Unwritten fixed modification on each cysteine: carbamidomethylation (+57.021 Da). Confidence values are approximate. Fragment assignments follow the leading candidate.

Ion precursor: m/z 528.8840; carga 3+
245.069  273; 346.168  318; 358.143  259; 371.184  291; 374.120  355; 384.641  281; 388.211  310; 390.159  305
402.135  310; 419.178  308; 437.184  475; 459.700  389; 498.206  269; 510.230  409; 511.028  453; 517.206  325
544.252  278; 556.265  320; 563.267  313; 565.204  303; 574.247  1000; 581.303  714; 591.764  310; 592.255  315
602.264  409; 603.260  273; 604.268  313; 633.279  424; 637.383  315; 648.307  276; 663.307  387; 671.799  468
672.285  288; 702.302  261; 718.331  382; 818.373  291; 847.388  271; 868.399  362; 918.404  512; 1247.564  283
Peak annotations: 388.21 [LHH internal]; 419.18 [y4-H2O]; 437.18 [y4]; 459.70 [y8²⁺]; 510.23 [y9²⁺]; 574.25 [y5]; 591.76 [y10²⁺]; 633.28 [y11-H2O²⁺]; 918.40 [y8]
Top candidate: DEGTYTCALHHSGH, probability 0.85
Modified residues: only the fixed ones | Monoisotopic mass: 1583.6423 Da | Bonds covered: 5 of 13 | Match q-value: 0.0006 | Protein: Thy-1 membrane glycoprotein (THY1, P04216) | Species: Homo sapiens | Observed mass: 1583.630 Da | Cleavage: one end was not made by the enzyme | Stretches of unproven order: D1-T4, C7-L9, H11-H14

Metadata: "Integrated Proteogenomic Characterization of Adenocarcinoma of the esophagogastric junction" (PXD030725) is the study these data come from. Biological source: Homo sapiens. Experimental condition: material: esophagogastric junction tissue. The enzyme used for digestion was trypsin. Mass spectrometer used: autoflex.